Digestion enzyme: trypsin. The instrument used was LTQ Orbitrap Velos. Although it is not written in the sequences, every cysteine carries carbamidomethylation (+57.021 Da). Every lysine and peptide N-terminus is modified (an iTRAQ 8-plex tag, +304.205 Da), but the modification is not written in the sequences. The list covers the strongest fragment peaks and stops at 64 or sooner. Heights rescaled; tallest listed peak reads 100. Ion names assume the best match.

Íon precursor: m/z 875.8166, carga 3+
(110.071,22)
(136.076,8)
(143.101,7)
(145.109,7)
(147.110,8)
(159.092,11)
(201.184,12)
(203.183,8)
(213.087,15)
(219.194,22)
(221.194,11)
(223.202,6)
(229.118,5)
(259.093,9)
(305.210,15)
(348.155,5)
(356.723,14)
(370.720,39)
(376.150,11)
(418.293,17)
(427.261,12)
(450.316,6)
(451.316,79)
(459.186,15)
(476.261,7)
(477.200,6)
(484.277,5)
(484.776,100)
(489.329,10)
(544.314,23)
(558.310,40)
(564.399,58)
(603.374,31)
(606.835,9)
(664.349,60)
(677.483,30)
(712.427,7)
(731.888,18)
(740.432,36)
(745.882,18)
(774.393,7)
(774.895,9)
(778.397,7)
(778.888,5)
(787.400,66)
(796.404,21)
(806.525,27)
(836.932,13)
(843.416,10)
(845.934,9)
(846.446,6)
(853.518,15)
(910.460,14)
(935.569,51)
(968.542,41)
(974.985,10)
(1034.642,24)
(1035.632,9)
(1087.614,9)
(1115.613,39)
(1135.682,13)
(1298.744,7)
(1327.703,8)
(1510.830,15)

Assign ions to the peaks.
m/z 451.316: y1
m/z 564.399: y2
m/z 677.483: y3
m/z 806.525: y4
m/z 935.569: y5
m/z 1034.642: y6
m/z 1135.682: y7
m/z 1298.744: y8
m/z 1510.830: y10
m/z 418.293: b1
m/z 489.329: b2
m/z 603.374: b3
m/z 740.432: b4
m/z 370.720: b4++
m/z 853.518: b5
m/z 427.261: b5++
m/z 968.542: b6
m/z 484.776: b6++
m/z 1115.613: b7
m/z 558.310: b7++
m/z 606.835: b8++
m/z 1327.703: b9
m/z 664.349: b9++
m/z 745.882: b10++
m/z 796.404: b11++
m/z 845.934: b12++
m/z 910.460: b13++
m/z 974.985: b14++
m/z 476.261: b6-NH3++
m/z 787.400: b11-H2O++
m/z 836.932: b12-H2O++
m/z 1087.614: a7
m/z 213.087: int PD
m/z 229.118: int ID
m/z 259.093: int EE
m/z 376.150: int PDY
m/z 110.071: H immonium
m/z 136.076: Y immonium
m/z 305.210: tag ion

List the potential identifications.
IANHIDFPDYTVEELLK
Confidence: 0.99
Other candidates: none found

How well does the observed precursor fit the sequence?
Expected m/z 875.8177; deviation -1.2 ppm.

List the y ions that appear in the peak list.
y1, y2, y3, y4, y5, y6, y7, y8 and y10.